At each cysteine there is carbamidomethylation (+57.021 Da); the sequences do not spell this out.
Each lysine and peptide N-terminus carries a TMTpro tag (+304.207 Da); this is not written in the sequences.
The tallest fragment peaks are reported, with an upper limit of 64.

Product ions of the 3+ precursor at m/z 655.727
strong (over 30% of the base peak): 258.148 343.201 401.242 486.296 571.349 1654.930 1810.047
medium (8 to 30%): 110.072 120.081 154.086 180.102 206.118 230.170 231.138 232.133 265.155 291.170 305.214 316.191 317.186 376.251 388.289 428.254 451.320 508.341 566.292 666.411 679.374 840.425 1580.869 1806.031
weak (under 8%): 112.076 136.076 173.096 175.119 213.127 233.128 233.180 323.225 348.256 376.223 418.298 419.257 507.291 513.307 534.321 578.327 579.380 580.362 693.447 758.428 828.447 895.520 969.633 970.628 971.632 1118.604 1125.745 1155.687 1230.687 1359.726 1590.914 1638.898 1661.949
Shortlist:
1. AMAFDKLEK, probability 0.90
Modified residues: only the fixed ones
Calculated mass: 1964.1587 Da
From protein: Myosin-10 isoform X1 (LOC103064982, A0A9F5N6L5)
Measured neutral mass: 1964.159 Da
Peak annotations:
| m/z | ion |
|---|---|
| 120.081 | imm(F) |
| 305.214 | whole tag |
| 348.256 | a1 |
| 376.251 | b1 |
| 451.320 | y1 |
| 507.291 | b2 |
| 578.327 | b3 |
| 580.362 | y2 |
| 693.447 | y3 |
| 840.425 | b5 |
| 1125.745 | y4 |

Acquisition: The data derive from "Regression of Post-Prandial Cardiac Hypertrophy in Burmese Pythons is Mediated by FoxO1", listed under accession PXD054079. This sample is of Python bivittatus origin. Conditions of this sample: material: heart ventricle tissue; mixed: pooled feeding timepoints (TMT multiplex). Digestion enzyme: trypsin. Spectrometer: Q Exactive HF-X. Processing: isotope clusters collapsed and converted to charge 1; other peaks left as measured.